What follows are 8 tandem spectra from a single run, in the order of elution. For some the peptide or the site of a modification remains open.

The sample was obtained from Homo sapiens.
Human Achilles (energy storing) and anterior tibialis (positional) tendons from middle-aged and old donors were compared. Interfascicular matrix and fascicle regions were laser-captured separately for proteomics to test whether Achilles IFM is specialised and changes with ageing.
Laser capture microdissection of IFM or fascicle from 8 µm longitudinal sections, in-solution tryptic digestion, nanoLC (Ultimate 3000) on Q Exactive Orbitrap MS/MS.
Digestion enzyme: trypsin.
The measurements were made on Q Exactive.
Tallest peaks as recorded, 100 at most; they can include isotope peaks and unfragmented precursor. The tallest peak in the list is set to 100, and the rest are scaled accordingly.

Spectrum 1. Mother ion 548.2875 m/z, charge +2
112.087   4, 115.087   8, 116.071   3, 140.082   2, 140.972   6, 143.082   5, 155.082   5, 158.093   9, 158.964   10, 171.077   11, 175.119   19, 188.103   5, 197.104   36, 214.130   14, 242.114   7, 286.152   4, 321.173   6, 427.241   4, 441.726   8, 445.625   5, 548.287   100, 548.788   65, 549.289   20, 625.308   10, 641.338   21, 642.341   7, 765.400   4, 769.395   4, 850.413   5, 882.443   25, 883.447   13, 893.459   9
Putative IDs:
  GRP[Oxidation]GAP[Oxidation]GPAGAR: 75%
Labelled peaks: 548.287 -> precursor(2+), 548.788 -> precursor(2+) 13C, 197.104 -> b2-NH3, 882.443 -> y10, 641.338 -> y7, 549.289 -> precursor(2+) 13C2, 175.119 -> y1, 214.130 -> b2, 883.447 -> y10 13C, 171.077 -> int. P[Oxidation]G, 625.308 -> b7, 158.093 -> y1-NH3, 441.726 -> y10(2+), 242.114 -> int. P[Oxidation]GA, 642.341 -> y7 13C, 321.173 -> y7(2+), 155.082 -> int. GP, 143.082 -> int. P[Oxidation]G-CO, 850.413 -> b10, 769.395 -> y9, 112.087 -> immonium R-NH3, 286.152 -> y3-NH3

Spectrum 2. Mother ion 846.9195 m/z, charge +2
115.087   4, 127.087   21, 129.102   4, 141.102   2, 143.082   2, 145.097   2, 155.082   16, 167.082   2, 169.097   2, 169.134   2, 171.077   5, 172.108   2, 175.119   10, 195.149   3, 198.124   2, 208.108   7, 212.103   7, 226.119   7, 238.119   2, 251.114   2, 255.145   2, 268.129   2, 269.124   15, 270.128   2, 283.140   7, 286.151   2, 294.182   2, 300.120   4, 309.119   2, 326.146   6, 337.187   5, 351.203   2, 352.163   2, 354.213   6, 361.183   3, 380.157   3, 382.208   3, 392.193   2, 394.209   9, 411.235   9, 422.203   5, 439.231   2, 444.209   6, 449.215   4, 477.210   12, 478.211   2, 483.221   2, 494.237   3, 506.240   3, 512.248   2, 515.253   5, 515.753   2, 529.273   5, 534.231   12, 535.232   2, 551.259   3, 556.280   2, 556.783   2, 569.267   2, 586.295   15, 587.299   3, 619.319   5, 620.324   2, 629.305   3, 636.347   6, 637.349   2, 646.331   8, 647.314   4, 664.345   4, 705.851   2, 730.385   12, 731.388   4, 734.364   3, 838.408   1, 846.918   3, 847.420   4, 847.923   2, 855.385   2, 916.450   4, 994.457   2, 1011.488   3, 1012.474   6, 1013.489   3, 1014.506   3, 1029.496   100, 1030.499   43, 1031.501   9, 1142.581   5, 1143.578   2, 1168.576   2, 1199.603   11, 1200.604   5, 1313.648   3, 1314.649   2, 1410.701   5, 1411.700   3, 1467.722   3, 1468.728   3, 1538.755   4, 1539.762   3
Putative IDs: unidentified

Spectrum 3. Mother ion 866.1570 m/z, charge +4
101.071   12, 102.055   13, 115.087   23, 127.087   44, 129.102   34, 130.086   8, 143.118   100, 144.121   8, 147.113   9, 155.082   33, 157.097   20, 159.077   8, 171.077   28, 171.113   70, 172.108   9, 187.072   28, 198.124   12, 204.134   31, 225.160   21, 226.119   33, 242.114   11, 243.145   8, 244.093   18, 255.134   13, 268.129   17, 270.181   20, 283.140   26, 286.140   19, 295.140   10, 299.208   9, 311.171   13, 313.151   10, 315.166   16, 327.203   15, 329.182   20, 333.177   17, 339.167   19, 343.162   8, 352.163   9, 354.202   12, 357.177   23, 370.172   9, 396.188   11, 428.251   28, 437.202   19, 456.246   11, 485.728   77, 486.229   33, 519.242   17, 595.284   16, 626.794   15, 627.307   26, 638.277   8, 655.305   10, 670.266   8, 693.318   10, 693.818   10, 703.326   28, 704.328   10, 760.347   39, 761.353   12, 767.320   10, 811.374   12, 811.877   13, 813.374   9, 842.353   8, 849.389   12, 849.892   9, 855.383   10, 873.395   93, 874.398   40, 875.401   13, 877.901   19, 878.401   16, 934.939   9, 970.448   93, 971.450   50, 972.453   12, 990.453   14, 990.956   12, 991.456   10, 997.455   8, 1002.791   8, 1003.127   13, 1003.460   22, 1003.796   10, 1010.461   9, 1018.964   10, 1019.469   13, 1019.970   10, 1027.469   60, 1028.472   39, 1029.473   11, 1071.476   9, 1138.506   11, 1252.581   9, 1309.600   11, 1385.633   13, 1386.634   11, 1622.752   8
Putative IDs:
  GLVGEP[Oxidation]GPAGSKGESGNKGEP[Oxidation]GSAGPQGPP[Oxidation]GPSGEEGK: 15%
  GLVGEP[Oxidation]GP[Oxidation]AGSKGESGNKGEPGSAGPQGPP[Oxidation]GPSGEEGK: 15%
Labelled peaks (top candidate): 143.118 -> a2, 970.448 -> y10, 873.395 -> y9, 485.728 -> y10(2+), 171.113 -> b2, 1027.469 -> y11, 971.450 -> y10 13C, 127.087 -> int. GP-CO, 874.398 -> y9 13C, 760.347 -> y8, 1028.472 -> y11 13C, 129.102 -> y1-H2O, 226.119 -> int. PQ, 486.229 -> y10(2+) 13C, 155.082 -> int. GP, 204.134 -> y2, 703.326 -> y7, 187.072 -> int. GE, 428.251 -> a5, 171.077 -> int. P[Oxidation]G, 283.140 -> int. GPQ, 1003.460 -> y33(3+) 13C2, 157.097 -> int. VG, 270.181 -> b3, 437.202 -> y9(2+), 339.167 -> int. P[Oxidation]GPA, 286.140 -> int. VGE, 268.129 -> int. P[Oxidation]GP, 333.177 -> y3, 519.242 -> y5, 315.166 -> y3-H2O, 626.794 -> y13(2+), 327.203 -> b4, 1003.127 -> y33(3+) 13C, 102.055 -> immonium E, 875.401 -> y9 13C2, 761.353 -> y8 13C, 101.071 -> immonium Q, 198.124 -> int. PQ-CO, 972.453 -> y10 13C2, 242.114 -> int. GPS, 1138.506 -> y12-NH3, 456.246 -> b5, 1029.473 -> y11 13C2, 1309.600 -> y14, 396.188 -> int. QGPP[Oxidation], 704.328 -> y7 13C, 313.151 -> int. PAGS, 655.305 -> y14(2+), 1003.796 -> y33(3+) 13C3, 855.383 -> y9-H2O, 147.113 -> y1, 299.208 -> a4, 1252.581 -> y13, 352.163 -> y7(2+), 130.086 -> y1-NH3, 243.145 -> int. NK, 144.121 -> a2 13C, 159.077 -> int. SA, 343.162 -> y7-H2O(2+), 1002.791 -> y33(3+)

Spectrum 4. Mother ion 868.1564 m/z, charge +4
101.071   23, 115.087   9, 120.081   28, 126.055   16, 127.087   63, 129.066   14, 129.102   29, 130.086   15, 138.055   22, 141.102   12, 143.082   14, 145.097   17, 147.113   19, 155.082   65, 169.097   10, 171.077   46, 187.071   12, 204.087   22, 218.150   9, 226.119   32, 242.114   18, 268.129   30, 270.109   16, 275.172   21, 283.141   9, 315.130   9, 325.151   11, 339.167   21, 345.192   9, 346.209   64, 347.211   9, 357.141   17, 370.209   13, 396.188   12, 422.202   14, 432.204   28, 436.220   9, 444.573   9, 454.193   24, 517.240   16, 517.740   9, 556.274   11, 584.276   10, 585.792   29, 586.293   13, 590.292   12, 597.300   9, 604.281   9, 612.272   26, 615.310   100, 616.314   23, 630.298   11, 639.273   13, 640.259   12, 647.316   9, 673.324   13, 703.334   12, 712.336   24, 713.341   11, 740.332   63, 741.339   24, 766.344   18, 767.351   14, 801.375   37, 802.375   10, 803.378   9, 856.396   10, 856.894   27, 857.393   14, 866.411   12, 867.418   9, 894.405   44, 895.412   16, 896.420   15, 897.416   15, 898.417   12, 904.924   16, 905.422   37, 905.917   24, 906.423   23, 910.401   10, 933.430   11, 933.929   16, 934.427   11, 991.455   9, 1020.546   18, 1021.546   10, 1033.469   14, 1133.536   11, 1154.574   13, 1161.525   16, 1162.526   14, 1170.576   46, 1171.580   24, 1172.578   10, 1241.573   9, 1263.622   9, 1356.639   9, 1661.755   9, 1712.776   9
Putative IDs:
  GAPGDRGEPGPP[Oxidation]GPAGFAGPP[Oxidation]GADGQP[Oxidation]GAKGEPGDAGAK: 70%
Labelled peaks: 615.310 -> y7, 346.209 -> y4, 740.332 -> b8, 1170.576 -> y13, 894.405 -> b10, 801.375 -> y9, 226.119 -> b3, 268.129 -> int. GPP[Oxidation], 129.102 -> y1-H2O, 585.792 -> y13(2+), 120.081 -> immonium F, 612.272 -> int. PGDRGE, 741.339 -> b8 13C, 712.336 -> a8, 1171.580 -> y13 13C, 454.193 -> int. PP[Oxidation]GAD, 101.071 -> a2, 616.314 -> y7 13C, 339.167 -> int. P[Oxidation]GPA, 275.172 -> y3, 147.113 -> y1, 242.114 -> int. P[Oxidation]GA, 357.141 -> int. P[Oxidation]GAD, 895.412 -> b10 13C, 904.924 -> y20(2+), 933.929 -> y21(2+) 13C, 1161.525 -> b13, 270.109 -> int. PGD, 130.086 -> y1-NH3, 896.420 -> b10 13C2, 897.416 -> b10 13C3, 129.066 -> b2, 422.202 -> int. PGPP[Oxidation]G, 1162.526 -> b13 13C, 370.209 -> int. P[Oxidation]GAK, 586.293 -> y13(2+) 13C, 396.188 -> int. P[Oxidation]GPAG, 866.411 -> a10, 934.427 -> y21(2+) 13C2, 713.341 -> a8 13C, 325.151 -> int. GPP[Oxidation]G, 933.430 -> y21(2+), 556.274 -> int. P[Oxidation]GAKGE, 1133.536 -> a13, 856.396 -> y19(2+), 1172.578 -> y13 13C2, 802.375 -> y9 13C, 803.378 -> y9 13C2, 991.455 -> b11, 283.141 -> b4, 218.150 -> y2, 436.220 -> int. PP[Oxidation]GPA, 1661.755 -> b19, 597.300 -> y7-H2O, 1356.639 -> y31-H2O(2+), 315.130 -> int. DAGA, 867.418 -> a10 13C, 347.211 -> y4 13C

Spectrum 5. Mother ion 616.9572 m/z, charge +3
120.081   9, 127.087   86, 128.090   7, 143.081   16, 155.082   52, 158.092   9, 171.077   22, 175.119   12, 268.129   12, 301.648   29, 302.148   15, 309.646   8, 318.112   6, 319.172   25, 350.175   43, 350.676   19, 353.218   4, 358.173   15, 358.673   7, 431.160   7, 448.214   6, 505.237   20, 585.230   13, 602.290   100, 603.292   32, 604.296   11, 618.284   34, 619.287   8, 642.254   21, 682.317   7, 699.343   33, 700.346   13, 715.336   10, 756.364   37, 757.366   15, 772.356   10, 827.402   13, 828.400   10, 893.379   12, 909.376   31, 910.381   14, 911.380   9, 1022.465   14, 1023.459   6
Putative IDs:
  GPP[Oxidation]GP[Oxidation]M[Oxidation]GPP[Oxidation]GLAGPPGESGR: 30%
  GP[Oxidation]P[Oxidation]GPM[Oxidation]GPP[Oxidation]GLAGPPGESGR: 15%
  GP[Oxidation]P[Oxidation]GP[Oxidation]MGPP[Oxidation]GLAGPPGESGR: 15%
Labelled peaks (top candidate): 602.290 -> y6, 127.087 -> a2, 155.082 -> b2, 350.175 -> y7(2+), 756.364 -> y8, 699.343 -> y7, 603.292 -> y6 13C, 909.376 -> b10, 301.648 -> y6(2+), 319.172 -> y3, 171.077 -> int. P[Oxidation]G, 642.254 -> b7, 505.237 -> y5, 350.676 -> y7(2+) 13C, 143.081 -> int. P[Oxidation]G-CO, 302.148 -> y6(2+) 13C, 757.366 -> y8 13C, 910.381 -> b10 13C, 1022.465 -> b11, 585.230 -> b6, 827.402 -> y9, 700.346 -> y7 13C, 175.119 -> y1, 268.129 -> b3, 604.296 -> y6 13C2, 828.400 -> y9 13C, 158.092 -> y1-NH3, 911.380 -> b10 13C2, 431.160 -> int. P[Oxidation]GP[Oxidation]M[Oxidation], 682.317 -> y7-NH3, 128.090 -> a2 13C, 1023.459 -> b11 13C, 448.214 -> y4, 318.112 -> int. GP[Oxidation]M[Oxidation]

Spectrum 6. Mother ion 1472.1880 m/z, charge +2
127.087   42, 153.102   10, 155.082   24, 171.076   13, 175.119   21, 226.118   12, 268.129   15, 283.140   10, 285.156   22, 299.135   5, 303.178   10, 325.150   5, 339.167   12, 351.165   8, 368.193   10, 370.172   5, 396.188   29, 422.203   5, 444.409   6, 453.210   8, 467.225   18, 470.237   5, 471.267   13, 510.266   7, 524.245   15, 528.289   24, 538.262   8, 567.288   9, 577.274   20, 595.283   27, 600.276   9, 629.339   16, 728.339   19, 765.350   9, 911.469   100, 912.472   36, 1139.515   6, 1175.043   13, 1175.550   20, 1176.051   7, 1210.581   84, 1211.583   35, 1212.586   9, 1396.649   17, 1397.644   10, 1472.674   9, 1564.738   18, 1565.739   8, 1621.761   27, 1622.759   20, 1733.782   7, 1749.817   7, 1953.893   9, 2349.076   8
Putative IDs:
  GPP[Oxidation]GAAGAP[Oxidation]GPQGFQGPAGEP[Oxidation]GEPGQTGPAGAR: 65%
Labelled peaks: 911.469 -> y10, 1210.581 -> y13, 127.087 -> a2, 912.472 -> y10 13C, 1211.583 -> y13 13C, 396.188 -> b5, 1621.761 -> y18, 595.283 -> b8, 528.289 -> y6, 155.082 -> b2, 175.119 -> y1, 577.274 -> b8-H2O, 1175.550 -> y25(2+) 13C, 1622.759 -> y18 13C, 467.225 -> b6, 1564.738 -> y17, 1396.649 -> y15, 629.339 -> y7, 524.245 -> b7, 268.129 -> b3, 471.267 -> y5, 1175.043 -> y25(2+), 171.076 -> int. P[Oxidation]G, 226.118 -> int. PQ, 339.167 -> int. PP[Oxidation]GA, 303.178 -> y3, 368.193 -> a5, 1397.644 -> y15 13C, 283.140 -> int. GPQ, 567.288 -> a8, 600.276 -> int. P[Oxidation]GPQGF, 1953.893 -> y21, 765.350 -> b10, 1212.586 -> y13 13C2, 453.210 -> int. P[Oxidation]GPQG, 538.262 -> int. PGQTGP, 1565.739 -> y17 13C, 2349.076 -> y25, 1733.782 -> b20, 1749.817 -> y19, 1176.051 -> y25(2+) 13C2, 370.172 -> int. P[Oxidation]GAAG, 325.150 -> b4, 299.135 -> int. GAP[Oxidation]G

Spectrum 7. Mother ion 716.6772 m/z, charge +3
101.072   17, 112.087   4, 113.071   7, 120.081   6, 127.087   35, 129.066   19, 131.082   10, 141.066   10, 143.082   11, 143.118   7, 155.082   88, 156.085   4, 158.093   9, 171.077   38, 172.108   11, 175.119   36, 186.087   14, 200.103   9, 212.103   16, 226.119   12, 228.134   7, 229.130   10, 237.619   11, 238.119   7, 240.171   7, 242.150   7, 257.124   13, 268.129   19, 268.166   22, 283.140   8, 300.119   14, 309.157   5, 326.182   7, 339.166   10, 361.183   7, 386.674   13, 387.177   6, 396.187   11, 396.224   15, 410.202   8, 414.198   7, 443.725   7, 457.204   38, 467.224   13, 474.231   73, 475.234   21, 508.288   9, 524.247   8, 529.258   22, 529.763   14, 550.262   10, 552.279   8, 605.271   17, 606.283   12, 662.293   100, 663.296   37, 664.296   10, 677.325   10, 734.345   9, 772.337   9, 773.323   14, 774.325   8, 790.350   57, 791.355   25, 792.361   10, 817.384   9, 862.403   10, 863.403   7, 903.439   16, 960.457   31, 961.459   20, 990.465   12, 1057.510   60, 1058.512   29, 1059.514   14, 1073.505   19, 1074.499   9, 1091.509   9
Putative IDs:
  GAAGPP[Oxidation]GPP[Oxidation]GAAGTPGLQGMP[Oxidation]GER: 65%
Labelled peaks: 662.293 -> y6, 155.082 -> int. GP, 474.231 -> y4, 1057.510 -> y10, 790.350 -> y7, 457.204 -> y4-NH3, 171.077 -> int. P[Oxidation]G, 663.296 -> y6 13C, 175.119 -> y1, 127.087 -> int. GP-CO, 960.457 -> y9, 1058.512 -> y10 13C, 791.355 -> y7 13C, 268.166 -> int. PGL, 529.258 -> y10(2+), 475.234 -> y4 13C, 961.459 -> y9 13C, 268.129 -> int. GPP[Oxidation], 129.066 -> b2, 1073.505 -> b14-H2O, 605.271 -> y5, 101.072 -> a2, 903.439 -> y8, 396.224 -> int. PGLQ, 529.763 -> y10(2+) 13C, 300.119 -> int. P[Oxidation]GE, 773.323 -> y7-NH3, 1059.514 -> y10 13C2, 186.087 -> int. QG, 257.124 -> b4, 386.674 -> y7-H2O(2+), 467.224 -> b6, 226.119 -> int. AGP, 990.465 -> b13, 237.619 -> y4(2+), 143.082 -> int. AA, 172.108 -> a3, 229.130 -> a4, 792.361 -> y7 13C2, 862.403 -> b11, 339.166 -> int. AGPP[Oxidation], 664.296 -> y6 13C2, 158.093 -> y1-NH3, 200.103 -> b3, 1091.509 -> b14, 1074.499 -> b14-H2O 13C, 772.337 -> y7-H2O, 734.345 -> b9, 774.325 -> y7-NH3 13C, 410.202 -> int. PP[Oxidation]GAA, 524.247 -> b7, 238.119 -> y4(2+) 13C, 361.183 -> y3, 242.150 -> int. LQ, 863.403 -> b11 13C, 387.177 -> y7-H2O(2+) 13C, 112.087 -> immonium R-NH3, 156.085 -> int. GP 13C

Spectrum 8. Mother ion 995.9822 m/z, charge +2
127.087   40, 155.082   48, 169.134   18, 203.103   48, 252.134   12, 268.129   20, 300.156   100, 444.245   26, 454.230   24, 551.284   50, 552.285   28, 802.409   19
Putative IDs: unknown